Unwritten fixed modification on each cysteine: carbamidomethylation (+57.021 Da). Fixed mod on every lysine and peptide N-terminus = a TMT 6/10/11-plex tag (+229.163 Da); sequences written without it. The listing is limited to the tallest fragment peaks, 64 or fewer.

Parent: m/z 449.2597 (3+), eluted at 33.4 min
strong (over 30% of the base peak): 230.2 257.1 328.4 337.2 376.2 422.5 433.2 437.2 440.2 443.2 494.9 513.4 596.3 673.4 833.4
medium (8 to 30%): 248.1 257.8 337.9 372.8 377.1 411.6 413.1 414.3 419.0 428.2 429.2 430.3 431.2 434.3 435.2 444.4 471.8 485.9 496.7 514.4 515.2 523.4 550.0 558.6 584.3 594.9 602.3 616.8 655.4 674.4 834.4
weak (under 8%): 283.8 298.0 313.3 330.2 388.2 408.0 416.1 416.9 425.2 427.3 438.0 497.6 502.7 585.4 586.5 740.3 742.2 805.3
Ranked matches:
  AITSACHK | 0.99
Mods: only the fixed ones
Formula: C52[13C]8H102N14[15N]2O16S
Error: -1.2 ppm
Bond coverage: 7 of 7
Measured neutral mass: 1344.757 Da
Specificity: one end was not made by the enzyme
Residues whose order the peaks leave open: none
Peak annotations: 328.4 -> b5-H2O^2+, 337.2 -> b5^2+, 372.8 -> y4^2+, 376.2 -> y1, 377.1 -> y1 M+1, 414.3 -> b2, 443.2 -> p-H2O^3+, 485.9 -> b7^2+, 513.4 -> y2, 514.4 -> y2 M+1, 515.2 -> b3, 523.4 -> y7^2+, 584.3 -> b4-H2O, 602.3 -> b4, 655.4 -> y3-H2O or b5-H2O, 673.4 -> y3 or b5, 833.4 -> b6, 834.4 -> b6 M+1

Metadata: The sample was obtained from Homo sapiens. The sample: material: bronchoalveolar lavage fluid supernatant; mixed groups: active TB pretreatment and end of treatment in one TMT set; extract: albumin and IgG depleted, C18 StageTip fractionated peptides; fraction: fraction 5. Enzymatic digestion was performed using trypsin. Spectra were recorded on Orbitrap Fusion Lumos using CID fragmentation. Expect fragment mass errors of up to 0.5 m/z.